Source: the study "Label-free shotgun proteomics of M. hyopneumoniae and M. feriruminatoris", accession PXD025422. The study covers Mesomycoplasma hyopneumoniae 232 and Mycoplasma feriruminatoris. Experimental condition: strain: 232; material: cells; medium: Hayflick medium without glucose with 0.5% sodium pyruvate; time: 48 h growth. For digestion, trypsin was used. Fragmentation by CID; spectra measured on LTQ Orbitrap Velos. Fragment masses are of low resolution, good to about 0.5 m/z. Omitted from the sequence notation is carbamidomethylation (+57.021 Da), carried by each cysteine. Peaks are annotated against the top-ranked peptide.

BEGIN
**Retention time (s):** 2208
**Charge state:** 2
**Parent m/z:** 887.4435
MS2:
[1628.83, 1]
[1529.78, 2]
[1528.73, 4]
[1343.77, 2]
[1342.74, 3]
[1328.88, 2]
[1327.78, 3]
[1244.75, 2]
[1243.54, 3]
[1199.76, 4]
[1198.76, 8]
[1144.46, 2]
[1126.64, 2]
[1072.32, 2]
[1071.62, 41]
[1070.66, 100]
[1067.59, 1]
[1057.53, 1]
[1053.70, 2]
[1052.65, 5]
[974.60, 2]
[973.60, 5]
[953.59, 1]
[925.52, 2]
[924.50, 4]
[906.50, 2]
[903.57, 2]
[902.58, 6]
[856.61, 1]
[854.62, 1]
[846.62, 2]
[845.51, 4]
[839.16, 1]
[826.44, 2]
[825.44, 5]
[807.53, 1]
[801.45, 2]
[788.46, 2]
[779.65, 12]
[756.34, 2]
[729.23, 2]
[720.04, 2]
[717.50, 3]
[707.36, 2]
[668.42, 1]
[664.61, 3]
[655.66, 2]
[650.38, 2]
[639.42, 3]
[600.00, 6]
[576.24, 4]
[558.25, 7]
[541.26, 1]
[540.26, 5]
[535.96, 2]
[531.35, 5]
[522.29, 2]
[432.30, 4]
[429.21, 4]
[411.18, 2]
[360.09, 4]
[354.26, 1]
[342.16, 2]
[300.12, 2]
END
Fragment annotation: 432.30: y4, 531.35: y5 +V, 717.50: y7 +SV, 788.46: y8 +A, 845.51: y9 +G, 902.58: y10 +G, 973.60: y11 +A, 1070.66: y12 +P, 535.96: y12²⁺, 1198.76: y13 +K, 600.00: y13²⁺, 1327.78: y14 +E, 664.61: y14²⁺, 779.65: y16²⁺ +TE, 576.24: b5, 801.45: b7 +KP, 1057.53: b11, 1243.54: b13 +SV, 1342.74: b14 +V, 1528.73: b16 +GE, 1052.65: y12-H2O, 429.21: b4-H2O, 558.25: b5-H2O, 846.62: y9 iso1, 903.57: y10 iso1, 974.60: y11 iso1, 1071.62: y12 iso1, 1199.76: y13 iso1, 1328.88: y14 iso1, 1343.77: b14 iso1, 1529.78: b16 iso1
Ranked matches: {"SETEEKPAGGASVVGEVK": "99%"}
Modifications: none
Calculated monoisotopic mass: 1772.8792 Da
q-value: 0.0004
Taxon: Mesomycoplasma hyopneumoniae